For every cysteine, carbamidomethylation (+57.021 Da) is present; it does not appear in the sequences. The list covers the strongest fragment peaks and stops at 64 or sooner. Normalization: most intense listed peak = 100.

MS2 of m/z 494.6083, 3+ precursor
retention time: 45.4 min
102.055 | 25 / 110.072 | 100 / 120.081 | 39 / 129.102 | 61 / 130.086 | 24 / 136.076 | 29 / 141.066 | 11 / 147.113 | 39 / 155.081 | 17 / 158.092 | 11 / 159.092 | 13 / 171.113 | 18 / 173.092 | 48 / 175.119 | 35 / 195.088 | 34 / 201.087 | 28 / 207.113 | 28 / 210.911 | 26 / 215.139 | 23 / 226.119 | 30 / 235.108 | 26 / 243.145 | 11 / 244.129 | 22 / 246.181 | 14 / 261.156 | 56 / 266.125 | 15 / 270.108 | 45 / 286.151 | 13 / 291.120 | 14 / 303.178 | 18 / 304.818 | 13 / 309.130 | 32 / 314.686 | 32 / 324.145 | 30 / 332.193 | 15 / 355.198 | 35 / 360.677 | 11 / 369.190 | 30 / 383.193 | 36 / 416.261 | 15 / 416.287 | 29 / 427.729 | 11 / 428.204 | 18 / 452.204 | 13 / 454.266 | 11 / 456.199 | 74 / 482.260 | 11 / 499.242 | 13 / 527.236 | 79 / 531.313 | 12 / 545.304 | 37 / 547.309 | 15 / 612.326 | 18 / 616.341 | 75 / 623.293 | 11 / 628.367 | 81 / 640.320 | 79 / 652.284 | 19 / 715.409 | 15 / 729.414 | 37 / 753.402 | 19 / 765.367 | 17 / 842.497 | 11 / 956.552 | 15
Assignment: HGNFALLTPDGLVK 0.99
Modified residues: none; Formula: C68H108N18O19; Calculated mass: 1480.8038 Da; Intensity explained: 55%; Bonds covered: 11 of 13; Protein's organism: Escherichia coli; Observed mass: 1480.803 Da; Stretches of unproven order: H1-G2, G11-L12
Annotated peaks: 110.07 is imm(H), 120.08 is imm(F), 129.10 is y1-H2O, 130.09 is y1-NH3, 147.11 is y1, 171.11 is int GL, 195.09 is b2, 215.14 is int LT, 246.18 is y2, 270.11 is int PDG, 291.12 is b3-H2O, 309.13 is b3, 314.69 is y6 2+, 383.19 is int PDGL, 416.29 is y4, 427.73 is b8 2+, 428.20 is a4, 456.20 is b4, 482.26 is int PDGLV, 499.24 is a5, 527.24 is b5, 531.31 is y5, 612.33 is a6, 623.29 is b6-NH3, 628.37 is y6, 640.32 is b6, 729.41 is y7, 753.40 is b7, 842.50 is y8

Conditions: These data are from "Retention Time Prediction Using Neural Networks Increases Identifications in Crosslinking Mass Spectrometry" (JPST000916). Sample organism: Escherichia coli. The sample: strain: K-12 BW25113; material: cell lysate (soluble high molecular weight proteome); treatment: crosslinked with disuccinimidyl suberate; extract: SEC fractions pooled, SCX and hSAX fractionation; fraction: SCX 18, hSAX 10. Peptides were generated by digestion with trypsin. Tandem mass spectra were obtained on Q Exactive.